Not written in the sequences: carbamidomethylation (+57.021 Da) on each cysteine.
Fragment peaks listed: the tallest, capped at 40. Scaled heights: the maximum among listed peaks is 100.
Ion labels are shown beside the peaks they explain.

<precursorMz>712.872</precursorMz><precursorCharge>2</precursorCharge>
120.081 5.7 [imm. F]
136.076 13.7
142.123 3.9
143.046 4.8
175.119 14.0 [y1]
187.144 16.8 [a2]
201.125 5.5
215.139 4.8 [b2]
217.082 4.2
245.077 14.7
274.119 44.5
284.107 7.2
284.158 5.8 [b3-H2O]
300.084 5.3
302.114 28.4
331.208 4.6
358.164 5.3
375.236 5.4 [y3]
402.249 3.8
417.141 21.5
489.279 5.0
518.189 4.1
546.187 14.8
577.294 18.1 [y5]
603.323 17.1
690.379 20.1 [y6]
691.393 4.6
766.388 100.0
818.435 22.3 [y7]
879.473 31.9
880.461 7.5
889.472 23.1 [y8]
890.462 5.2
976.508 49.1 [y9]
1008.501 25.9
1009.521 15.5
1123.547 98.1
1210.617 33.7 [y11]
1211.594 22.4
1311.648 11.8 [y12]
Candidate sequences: {"ITSFSAQISDSLR": 0.99}
Modifications: none
Elemental formula: C61H101N17O22
Theoretical neutral mass: 1423.7307 Da
Intensity explained: 31%
Bonds covered: 9 of 12
From protein: Vacuolar protein sorting-associated protein 51 homolog (LOC113500924, A0A7E5WAK4)
Protein positions: 97-109
Neutral mass: 1423.729 Da

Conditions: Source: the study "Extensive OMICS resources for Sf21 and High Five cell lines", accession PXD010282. Organisms in this study: Spodoptera frugiperda and Trichoplusia ni. Sample conditions: strain: High Five; material: cells; extract: tryptic peptides, high pH reversed-phase prefractionated; method: MaxQuant Andromeda peak list, HCD FTMS. The proteins underwent trypsin digestion. Multiply charged fragments may be listed at their singly charged m/z, since the data were charge-deconvoluted.